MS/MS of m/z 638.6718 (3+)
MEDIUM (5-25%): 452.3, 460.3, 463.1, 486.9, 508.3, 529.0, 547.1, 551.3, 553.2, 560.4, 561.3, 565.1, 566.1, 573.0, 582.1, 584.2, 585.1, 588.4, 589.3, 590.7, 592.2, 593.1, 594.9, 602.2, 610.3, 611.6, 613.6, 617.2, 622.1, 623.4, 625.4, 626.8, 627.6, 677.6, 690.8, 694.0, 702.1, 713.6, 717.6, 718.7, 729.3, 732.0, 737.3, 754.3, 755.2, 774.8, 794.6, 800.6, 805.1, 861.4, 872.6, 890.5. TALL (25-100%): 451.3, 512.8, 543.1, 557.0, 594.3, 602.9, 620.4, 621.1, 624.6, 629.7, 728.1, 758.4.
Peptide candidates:
#1 (+304.21)-C(+57.02)VDM(+15.99)VVSELTATIR, low, 60%
Neutral mass: 1912.994 Da
Annotation: 460.3 [y(4)], 561.3 [y(5)], 621.1 [b(8)^2], 728.1 [b(10)^2], 890.5 [y(8)]

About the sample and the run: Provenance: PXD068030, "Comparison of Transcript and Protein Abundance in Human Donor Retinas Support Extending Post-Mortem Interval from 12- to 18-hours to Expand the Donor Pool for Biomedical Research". Sample source (organism): Homo sapiens. The sample: material: retina (macular punch inferior to fovea); mixed in multiplex: post-mortem interval 12 h and 18 h, 7 donors; fraction: high pH fraction 28% acetonitrile. Proteins were digested with trypsin. Peptides were fragmented with CID and the spectra were recorded on Orbitrap Eclipse. Expect fragment mass errors of up to 0.5 m/z.